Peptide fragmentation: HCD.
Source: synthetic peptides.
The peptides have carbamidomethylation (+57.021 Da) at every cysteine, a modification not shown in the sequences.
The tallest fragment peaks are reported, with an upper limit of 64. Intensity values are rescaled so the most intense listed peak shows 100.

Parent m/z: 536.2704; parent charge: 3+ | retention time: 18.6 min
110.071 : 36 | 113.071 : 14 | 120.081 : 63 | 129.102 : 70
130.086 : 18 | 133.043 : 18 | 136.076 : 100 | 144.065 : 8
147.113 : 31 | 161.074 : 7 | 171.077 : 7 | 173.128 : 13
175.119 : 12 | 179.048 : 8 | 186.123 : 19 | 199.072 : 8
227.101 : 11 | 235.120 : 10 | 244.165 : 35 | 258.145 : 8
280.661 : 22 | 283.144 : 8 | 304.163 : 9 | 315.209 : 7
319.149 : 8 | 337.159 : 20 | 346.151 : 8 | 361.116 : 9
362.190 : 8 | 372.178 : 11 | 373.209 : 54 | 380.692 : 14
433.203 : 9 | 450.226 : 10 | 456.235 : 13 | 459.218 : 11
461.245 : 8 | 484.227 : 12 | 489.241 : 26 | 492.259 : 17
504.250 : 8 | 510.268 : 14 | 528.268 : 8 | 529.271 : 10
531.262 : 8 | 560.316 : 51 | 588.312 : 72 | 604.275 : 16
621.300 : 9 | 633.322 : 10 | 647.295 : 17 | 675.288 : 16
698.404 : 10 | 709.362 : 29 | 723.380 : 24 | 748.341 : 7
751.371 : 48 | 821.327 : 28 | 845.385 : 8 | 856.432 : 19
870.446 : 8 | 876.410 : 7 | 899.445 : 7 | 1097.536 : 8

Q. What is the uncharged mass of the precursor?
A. The expression (m/z − 1.00728) × 3 evaluates to 1605.789 Da.

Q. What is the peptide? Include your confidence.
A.
  GTRSSVYFAQHPEK [0.99]

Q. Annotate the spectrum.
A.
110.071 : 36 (imm. H) | 113.071 : 14 (?) | 120.081 : 63 (imm. F) | 129.102 : 70 (y1-H2O)
130.086 : 18 (y1-NH3) | 133.043 : 18 (?) | 136.076 : 100 (imm. Y) | 144.065 : 8 (?)
147.113 : 31 (y1) | 161.074 : 7 (?) | 171.077 : 7 (?) | 173.128 : 13 (?)
175.119 : 12 (?) | 179.048 : 8 (?) | 186.123 : 19 (?) | 199.072 : 8 (?)
227.101 : 11 (int. PE) | 235.120 : 10 (int. HP) | 244.165 : 35 (?) | 258.145 : 8 (y2-H2O)
280.661 : 22 (?) | 283.144 : 8 (?) | 304.163 : 9 (?) | 315.209 : 7 (?)
319.149 : 8 (?) | 337.159 : 20 (int. AQH) | 346.151 : 8 (?) | 361.116 : 9 (?)
362.190 : 8 (?) | 372.178 : 11 (?) | 373.209 : 54 (y3) | 380.692 : 14 (?)
433.203 : 9 (?) | 450.226 : 10 (?) | 456.235 : 13 (?) | 459.218 : 11 (?)
461.245 : 8 (a5) | 484.227 : 12 (int. FAQH) | 489.241 : 26 (b5) | 492.259 : 17 (y4-H2O)
504.250 : 8 (?) | 510.268 : 14 (y4) | 528.268 : 8 (?) | 529.271 : 10 (?)
531.262 : 8 (?) | 560.316 : 51 (a6) | 588.312 : 72 (b6) | 604.275 : 16 (?)
621.300 : 9 (y5-NH3) | 633.322 : 10 (?) | 647.295 : 17 (?) | 675.288 : 16 (?)
698.404 : 10 (?) | 709.362 : 29 (y6) | 723.380 : 24 (a7) | 748.341 : 7 (?)
751.371 : 48 (b7) | 821.327 : 28 (?) | 845.385 : 8 (?) | 856.432 : 19 (y7)
870.446 : 8 (?) | 876.410 : 7 (?) | 899.445 : 7 (?) | 1097.536 : 8 (b10)